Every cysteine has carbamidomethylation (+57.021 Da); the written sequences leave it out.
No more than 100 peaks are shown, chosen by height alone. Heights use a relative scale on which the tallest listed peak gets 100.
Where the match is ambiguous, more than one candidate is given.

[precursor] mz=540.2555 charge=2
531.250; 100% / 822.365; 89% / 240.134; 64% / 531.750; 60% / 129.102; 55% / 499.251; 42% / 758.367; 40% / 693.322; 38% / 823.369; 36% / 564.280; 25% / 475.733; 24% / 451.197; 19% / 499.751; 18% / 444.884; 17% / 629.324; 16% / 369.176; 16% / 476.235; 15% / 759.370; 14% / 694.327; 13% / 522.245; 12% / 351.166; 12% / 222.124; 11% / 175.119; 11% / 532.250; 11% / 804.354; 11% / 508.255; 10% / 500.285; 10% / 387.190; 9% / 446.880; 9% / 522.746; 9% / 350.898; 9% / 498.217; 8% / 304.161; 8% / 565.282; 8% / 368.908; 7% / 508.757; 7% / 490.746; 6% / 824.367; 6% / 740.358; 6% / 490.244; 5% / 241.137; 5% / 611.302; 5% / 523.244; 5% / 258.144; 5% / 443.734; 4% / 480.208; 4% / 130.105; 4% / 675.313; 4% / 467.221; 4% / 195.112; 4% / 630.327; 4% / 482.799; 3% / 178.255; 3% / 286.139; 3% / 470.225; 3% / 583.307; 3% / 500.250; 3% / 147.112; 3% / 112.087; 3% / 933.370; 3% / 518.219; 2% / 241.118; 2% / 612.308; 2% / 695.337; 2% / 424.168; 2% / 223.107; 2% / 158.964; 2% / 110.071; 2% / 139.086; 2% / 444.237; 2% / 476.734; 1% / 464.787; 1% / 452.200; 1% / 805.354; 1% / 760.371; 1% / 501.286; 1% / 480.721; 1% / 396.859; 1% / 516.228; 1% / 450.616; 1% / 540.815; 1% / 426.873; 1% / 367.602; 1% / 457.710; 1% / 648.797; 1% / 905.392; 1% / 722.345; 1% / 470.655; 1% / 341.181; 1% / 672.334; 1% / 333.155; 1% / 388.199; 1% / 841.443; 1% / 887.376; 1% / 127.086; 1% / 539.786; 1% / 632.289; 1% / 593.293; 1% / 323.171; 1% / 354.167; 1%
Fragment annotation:
  175.119 y1
  304.161 y2
  451.197 y3
  564.280 y4
  693.322 y5
  822.365 y6
  475.733 y7^2+
  258.144 b2
  387.190 b3
  516.228 b4
  905.392 b7
  500.285 y4-CH4SO
  629.324 y5-CH4SO
  675.313 y5-H2O
  758.367 y6-CH4SO
  804.354 y6-H2O
  443.734 y7-CH4SO^2+
  467.221 y7-NH3^2+
  240.134 b2-H2O
  241.118 b2-NH3
  369.176 b3-H2O
  498.217 b4-H2O
  611.302 b5-H2O
  887.376 b7-H2O
  508.255 precursor-CH4SO^2+
  531.250 precursor-H2O^2+
  112.087 R-NH3 immonium
  241.137 b2-H2O M+1
  444.237 y7-CH4SO^2+ M+1
  452.200 y3 M+1
  476.235 y7^2+ M+1
  476.734 y7^2+ M+2
  501.286 y4-CH4SO M+1
  508.757 precursor-CH4SO^2+ M+1
  531.750 precursor-H2O^2+ M+1
  532.250 precursor-H2O^2+ M+2
  565.282 y4 M+1
  612.308 b5-H2O M+1
  630.327 y5-CH4SO M+1
  694.327 y5 M+1
  759.370 y6-CH4SO M+1
  760.371 y6-CH4SO M+2
  805.354 y6-H2O M+1
  823.369 y6 M+1
  824.367 y6 M+2
Call: EKEELM[Oxidation]ER
Reliability: very strong, 99%
Modifications: oxidation on M6
Formula: C43H74N12O18S
Intensity explained: 71%
Bonds covered: 7 of 7
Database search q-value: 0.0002
Measured neutral mass: 1078.496 Da

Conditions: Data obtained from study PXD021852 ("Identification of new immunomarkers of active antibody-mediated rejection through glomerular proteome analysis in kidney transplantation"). The sample originates from Homo sapiens. Sample details: material: laser-microdissected glomeruli from FFPE kidney allograft biopsy. Peptides were generated by digestion with trypsin. Data acquired on Orbitrap Fusion Lumos.